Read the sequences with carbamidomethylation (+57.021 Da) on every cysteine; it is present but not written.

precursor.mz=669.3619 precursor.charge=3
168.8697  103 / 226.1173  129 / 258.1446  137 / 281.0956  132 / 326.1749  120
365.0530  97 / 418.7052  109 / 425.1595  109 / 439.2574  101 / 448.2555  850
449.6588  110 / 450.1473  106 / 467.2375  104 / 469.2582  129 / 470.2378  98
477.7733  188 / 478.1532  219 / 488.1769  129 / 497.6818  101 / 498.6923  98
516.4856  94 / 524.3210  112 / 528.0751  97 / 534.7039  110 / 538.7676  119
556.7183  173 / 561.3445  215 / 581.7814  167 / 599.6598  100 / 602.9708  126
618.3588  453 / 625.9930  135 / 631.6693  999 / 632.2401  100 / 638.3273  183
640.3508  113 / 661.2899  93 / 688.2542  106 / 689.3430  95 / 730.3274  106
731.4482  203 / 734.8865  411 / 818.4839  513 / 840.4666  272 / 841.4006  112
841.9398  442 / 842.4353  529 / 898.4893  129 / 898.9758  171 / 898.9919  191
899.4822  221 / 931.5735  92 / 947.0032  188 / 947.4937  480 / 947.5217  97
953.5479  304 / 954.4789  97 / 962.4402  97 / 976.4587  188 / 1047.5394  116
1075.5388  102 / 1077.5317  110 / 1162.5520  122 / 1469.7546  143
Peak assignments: 448.2555 (y4), 561.3445 (y5 +L), 618.3588 (y6 +G), 731.4482 (y7 +L), 818.4839 (y8 +S), 931.5735 (y9 +I), 734.8865 (y14^2+), 841.9398 (y16^2+ +DV), 898.4893 (y17^2+ +I), 947.0032 (y18^2+ +P), 439.2574 (b4), 976.4587 (b9), 1075.5388 (b10 +V), 1047.5394 (a10), 258.1446 (internal-SLG), 326.1749 (internal-PID), 842.4353 (y16^2+ iso1), 898.9919 (y17^2+ iso1)
Suggested sequence: LPIDVTEGEVISLGLPFGK + a sodium ion in place of a proton (+21.982 Da) (site open)
Confidence in the match: 90%
Protein: Polypyrimidine tract-binding protein 1 (PTBP1, P26599) | Taxon: Homo sapiens

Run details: The sample under study is from Homo sapiens. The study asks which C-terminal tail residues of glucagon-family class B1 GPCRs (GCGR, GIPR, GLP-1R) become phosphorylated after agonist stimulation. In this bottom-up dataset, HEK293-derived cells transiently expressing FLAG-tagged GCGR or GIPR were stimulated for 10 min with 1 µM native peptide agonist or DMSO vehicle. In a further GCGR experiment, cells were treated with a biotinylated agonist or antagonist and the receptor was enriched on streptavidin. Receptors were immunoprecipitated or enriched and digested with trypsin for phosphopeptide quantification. Recorded for this sample: strain: FreeStyle 293-F; material: cells; treatment: biotinylated GCGR antagonist; dose: 1 µM; time: 10 min. Protease: trypsin.